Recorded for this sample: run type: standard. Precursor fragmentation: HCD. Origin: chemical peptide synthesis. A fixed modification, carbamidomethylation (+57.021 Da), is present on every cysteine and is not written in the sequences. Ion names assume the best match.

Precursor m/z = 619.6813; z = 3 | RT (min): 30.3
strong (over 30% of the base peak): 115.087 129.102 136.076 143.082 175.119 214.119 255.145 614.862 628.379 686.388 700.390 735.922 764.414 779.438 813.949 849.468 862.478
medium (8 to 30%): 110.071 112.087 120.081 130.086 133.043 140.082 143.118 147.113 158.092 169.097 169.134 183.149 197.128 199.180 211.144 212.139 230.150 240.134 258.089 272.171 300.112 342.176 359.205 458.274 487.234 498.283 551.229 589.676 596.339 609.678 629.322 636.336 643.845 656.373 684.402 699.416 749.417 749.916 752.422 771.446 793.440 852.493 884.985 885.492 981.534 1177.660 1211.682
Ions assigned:
- y1, 175.12
- y2, 272.17
- y3, 359.21
- y4, 458.27
- y6, 628.38
- y7, 699.42
- y8, 862.48
- y11++, 614.86
- b2, 143.08
- b3, 214.12
- b6, 629.32
- b9++, 498.28
- b12++, 643.85
- b13++, 700.39
- b14++, 749.92
- b15++, 793.44
- y1-NH3, 158.09
- y2-NH3, 255.15
- y3-NH3, 342.18
- y11-NH3, 1211.68
- y12-NH3++, 684.40
- y13-NH3++, 764.41
- y14-NH3++, 813.95
- y15-NH3++, 849.47
- y16-NH3++, 884.99
- a2, 115.09
- int. PL-CO, 183.15
- int. PL, 211.14
- imm R-NH3, 112.09
- imm C(cam), 133.04
- imm Y, 136.08
- y16-NH3++ M+1, 885.49
Match: AAAVCRPLRYAGLVSPR (99%)
Mods: only the fixed ones
Elemental formula: C81H137N27O21S
Precursor error: +0.9 ppm
Backbone bonds with an ion: 11 of 16
Order taken from the database: V4-R6, P7-R9